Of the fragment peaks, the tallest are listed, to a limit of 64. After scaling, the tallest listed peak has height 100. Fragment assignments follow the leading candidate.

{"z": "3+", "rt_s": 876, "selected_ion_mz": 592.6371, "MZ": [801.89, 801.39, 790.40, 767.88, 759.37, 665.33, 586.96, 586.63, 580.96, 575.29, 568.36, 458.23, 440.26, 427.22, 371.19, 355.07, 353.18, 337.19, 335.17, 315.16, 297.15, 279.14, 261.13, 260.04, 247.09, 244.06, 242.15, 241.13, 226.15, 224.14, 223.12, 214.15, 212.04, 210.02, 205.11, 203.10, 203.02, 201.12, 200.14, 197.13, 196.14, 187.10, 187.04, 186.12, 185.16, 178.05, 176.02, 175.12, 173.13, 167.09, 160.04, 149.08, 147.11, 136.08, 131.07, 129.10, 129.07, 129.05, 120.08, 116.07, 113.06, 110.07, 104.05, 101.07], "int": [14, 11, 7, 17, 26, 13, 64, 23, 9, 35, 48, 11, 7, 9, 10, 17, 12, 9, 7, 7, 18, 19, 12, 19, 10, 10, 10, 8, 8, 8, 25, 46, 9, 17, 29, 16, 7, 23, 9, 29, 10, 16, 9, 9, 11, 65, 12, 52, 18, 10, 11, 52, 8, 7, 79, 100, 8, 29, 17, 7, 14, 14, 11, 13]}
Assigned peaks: 175.12 [y1 +R]; 458.23 [y4 +GPE]; 767.88 [y14(2+)]; 242.15 [b2 +QI]; 790.40 [b7]; 801.39 [b15(2+)]; 665.33 [y12-17(2+)]; 759.37 [y14-17(2+)]; 224.14 [b2-18]; 101.07 [a1]; 214.15 [a2]; 586.63 [p-18(3+)]; 586.96 [p-17(3+)]; 104.05 [imm(M)]; 120.08 [imm(F)]; 801.89 [b15(2+)+i]
Call: QIGMGFRPSSTRGPER
Reliability: high, 90%
Modifications: none; Chemical formula: C74H122N26O23S; Mass error: -0.1 ppm; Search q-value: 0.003; Source protein: RNA-binding protein FXR1 (Fxr1, Q61584); Species: Mus musculus; Neutral mass: 1774.889 Da

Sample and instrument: This one is from Mus musculus. Sample details: strain: C57BL/6; material: testis lysate; treatment: anti-TSSK2 immunoprecipitation; extract: co-immunoprecipitation on Protein G beads. Peptides were produced with trypsin as the protease. Instrument: Q Exactive HF (fragmentation by HCD).